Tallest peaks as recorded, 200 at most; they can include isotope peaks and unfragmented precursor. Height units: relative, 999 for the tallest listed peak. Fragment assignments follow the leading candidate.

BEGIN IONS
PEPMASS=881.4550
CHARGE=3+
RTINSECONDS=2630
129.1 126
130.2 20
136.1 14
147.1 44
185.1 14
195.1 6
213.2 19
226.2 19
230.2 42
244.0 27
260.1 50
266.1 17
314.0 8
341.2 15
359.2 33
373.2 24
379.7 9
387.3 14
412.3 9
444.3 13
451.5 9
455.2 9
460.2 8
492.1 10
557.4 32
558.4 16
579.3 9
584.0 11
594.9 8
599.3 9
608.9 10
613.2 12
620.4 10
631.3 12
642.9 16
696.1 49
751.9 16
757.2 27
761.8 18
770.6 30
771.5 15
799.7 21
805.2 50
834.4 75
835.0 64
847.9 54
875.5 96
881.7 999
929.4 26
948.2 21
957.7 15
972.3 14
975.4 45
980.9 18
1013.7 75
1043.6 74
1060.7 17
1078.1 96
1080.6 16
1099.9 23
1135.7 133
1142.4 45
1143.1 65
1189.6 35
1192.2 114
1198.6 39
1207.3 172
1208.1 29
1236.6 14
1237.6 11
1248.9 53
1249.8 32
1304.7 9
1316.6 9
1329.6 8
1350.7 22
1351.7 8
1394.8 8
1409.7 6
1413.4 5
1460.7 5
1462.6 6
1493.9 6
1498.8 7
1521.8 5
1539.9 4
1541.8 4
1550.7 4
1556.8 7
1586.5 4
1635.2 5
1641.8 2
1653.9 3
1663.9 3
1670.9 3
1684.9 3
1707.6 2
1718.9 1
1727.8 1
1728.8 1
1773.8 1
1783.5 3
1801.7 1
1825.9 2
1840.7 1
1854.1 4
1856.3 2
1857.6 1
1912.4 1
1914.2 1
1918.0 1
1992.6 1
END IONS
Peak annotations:
147.1: y1 +K
260.1: y2 +L
373.2: y3 +L
444.3: y4 +A
557.4: y5 +I
1539.9: y14
770.6: y14²⁺
834.4: y15²⁺ +K
1013.7: y18²⁺ +NED
1078.1: y19²⁺ +E
1142.4: y20²⁺ +E
1207.3: y21²⁺ +E
805.2: y21³⁺
847.9: y22³⁺ +K
230.2: b2 +TK
359.2: b3 +E
975.4: b8
1556.8: b13
957.7: b16²⁺ +LDE
1043.6: b18²⁺ +GD
696.1: b18³⁺
1099.9: b19²⁺ +I
1135.7: b20²⁺ +A
1192.2: b21²⁺ +L
1248.9: b22²⁺ +L
129.1: y1-H2O
1521.8: y14-H2O
213.2: b2-NH3
341.2: b3-H2O
599.3: b5-H2O
460.2: a4
875.5: precursor-H2O³⁺
Assignment: TKEEENEDKPIRSLDEGDIALLK (99%)
Calculated mass: 2641.3447 Da; Matched intensity: 46%; Cleavages seen: 14 of 22; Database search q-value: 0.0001; Order taken from the database: N6-D8, P10-S13, L14-E16, G17-D18

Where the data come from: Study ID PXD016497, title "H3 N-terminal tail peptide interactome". organism=Xenopus laevis. Sample conditions: material: egg extract; extract: biotinylated H3.3 N-terminal tail peptide pull-down, streptavidin beads. The peptides result from digestion with trypsin. For these measurements the instrument was Orbitrap Fusion and fragmentation was done by HCD. MS2 resolution: low (0.5 m/z tolerance).